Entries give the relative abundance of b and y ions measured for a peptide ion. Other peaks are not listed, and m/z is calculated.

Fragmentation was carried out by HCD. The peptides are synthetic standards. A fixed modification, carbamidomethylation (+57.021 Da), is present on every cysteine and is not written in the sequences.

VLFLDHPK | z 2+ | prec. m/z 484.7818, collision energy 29
1. 213.16,31 = b2
2. 244.17,11 = y2
3. 360.23,4 = b3
4. 378.71,11 = y6(2+)
5. 381.22,9 = y3
6. 435.25,7 = y7(2+)
7. 496.25,11 = y4
8. 609.34,26 = y5
9. 725.40,1 = b6
10. 756.40,100 = y6
11. 869.49,15 = y7

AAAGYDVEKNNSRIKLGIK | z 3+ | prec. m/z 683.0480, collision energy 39
1. 136.07,100 = Imm-Y
2. 143.08,98 = b2
3. 147.11,48 = y1
4. 214.12,14 = b3
5. 260.20,11 = y2
6. 271.14,10 = b4
7. 317.22,27 = y3
8. 430.30,22 = y4
9. 558.40,6 = y5
10. 571.85,8 = y10(2+)
11. 635.90,26 = y11(2+)
12. 671.48,3 = y6
13. 700.42,27 = y12(2+)
14. 749.96,24 = y13(2+)
15. 807.47,30 = y14(2+)
16. 865.96,3 = b16(2+)
17. 889.00,9 = y15(2+)
18. 914.61,7 = y8
19. 917.51,13 = y16(2+)
20. 953.03,8 = y17(2+)
21. 1028.66,10 = y9
22. 1142.70,22 = y10
23. 1270.80,13 = y11
24. 1399.84,11 = y12

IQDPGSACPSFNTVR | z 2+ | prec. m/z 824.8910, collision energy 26
1. 175.12,3 = y1
2. 242.15,20 = b2
3. 357.18,27 = b3
4. 375.24,2 = y3
5. 489.28,4 = y4
6. 511.25,2 = b5
7. 598.28,5 = b6
8. 636.35,2 = y5
9. 646.81,100 = y12(2+)
10. 669.32,10 = b7
11. 704.32,38 = y13(2+)
12. 723.38,1 = y6
13. 768.35,5 = y14(2+)
14. 820.43,45 = y7
15. 829.35,13 = b8
16. 980.46,27 = y8
17. 1051.50,15 = y9
18. 1138.53,6 = y10
19. 1195.55,8 = y11
20. 1292.61,43 = y12
21. 1407.63,24 = y13

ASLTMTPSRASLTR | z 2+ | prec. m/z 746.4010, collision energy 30
1. 159.08,15 = b2
2. 175.12,100 = y1
3. 276.17,9 = y2
4. 373.21,37 = b4
5. 444.26,20 = y8(2+)
6. 476.28,8 = y4
7. 494.78,8 = y9(2+)
8. 547.32,19 = y5
9. 560.30,9 = y10(2+)
10. 605.30,13 = b6
11. 610.82,12 = y11(2+)
12. 667.37,9 = y12(2+)
13. 710.88,13 = y13(2+)
14. 887.51,17 = y8
15. 945.48,15 = b9
16. 988.55,8 = y9
17. 1103.55,29 = b11
18. 1119.59,8 = y10
19. 1216.64,8 = b12
20. 1317.68,43 = b13

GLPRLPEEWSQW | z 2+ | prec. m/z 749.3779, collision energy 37
1. 171.11,5 = b2
2. 205.10,23 = y1
3. 333.16,7 = y2
4. 420.19,2 = y3
5. 424.27,27 = b4
6. 446.75,1 = b8(2+)
7. 537.35,16 = b5
8. 539.79,2 = b9(2+)
9. 583.30,2 = b10(2+)
10. 634.40,2 = b6
11. 763.45,27 = b7
12. 892.49,100 = b8
13. 1078.57,23 = b9
14. 1165.60,17 = b10
15. 1293.66,12 = b11
16. 1327.64,12 = y10

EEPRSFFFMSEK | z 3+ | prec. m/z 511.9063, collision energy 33
1. 147.11,36 = y1
2. 247.62,7 = y4(2+)
3. 259.09,8 = b2
4. 276.16,16 = y2
5. 321.15,6 = y5(2+)
6. 363.19,74 = y3
7. 394.69,2 = y6(2+)
8. 494.23,99 = y4
9. 589.79,5 = y9(2+)
10. 599.28,2 = b5
11. 638.31,100 = y10(2+)
12. 641.30,88 = y5
13. 702.83,3 = y11(2+)
14. 746.35,7 = b6
15. 788.36,29 = y6
16. 893.42,7 = b7
17. 935.43,1 = y7
18. 1022.47,12 = y8
19. 1040.48,2 = b8

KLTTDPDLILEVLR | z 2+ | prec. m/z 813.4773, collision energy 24
1. 175.12,9 = y1
2. 242.19,13 = b2
3. 288.20,4 = y2
4. 343.23,8 = b3
5. 387.27,6 = y3
6. 444.28,4 = b4
7. 516.31,3 = y4
8. 534.33,2 = y9(2+)
9. 559.31,76 = b5
10. 629.40,6 = y5
11. 692.89,3 = y12(2+)
12. 742.48,5 = y6
13. 749.43,32 = y13(2+)
14. 771.39,10 = b7
15. 855.57,15 = y7
16. 884.47,2 = b8
17. 970.59,3 = y8
18. 997.56,3 = b9
19. 1067.65,100 = y9
20. 1110.64,3 = b10
21. 1182.67,13 = y10
22. 1239.68,4 = b11
23. 1283.72,15 = y11
24. 1338.75,2 = b12
25. 1384.77,30 = y12
26. 1451.84,3 = b13
27. 1497.85,8 = y13

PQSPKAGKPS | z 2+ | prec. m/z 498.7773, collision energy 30
1. 203.10,100 = y2
2. 226.12,63 = b2
3. 313.15,31 = b3
4. 331.20,2 = y3
5. 342.71,1 = y7(2+)
6. 386.22,10 = y8(2+)
7. 388.22,4 = y4
8. 397.73,11 = b8(2+)
9. 446.26,13 = b9(2+)
10. 450.25,11 = y9(2+)
11. 459.26,6 = y5
12. 538.30,4 = b5
13. 587.35,3 = y6
14. 609.34,7 = b6
15. 684.40,31 = y7
16. 771.44,55 = y8
17. 794.45,44 = b8
18. 899.49,7 = y9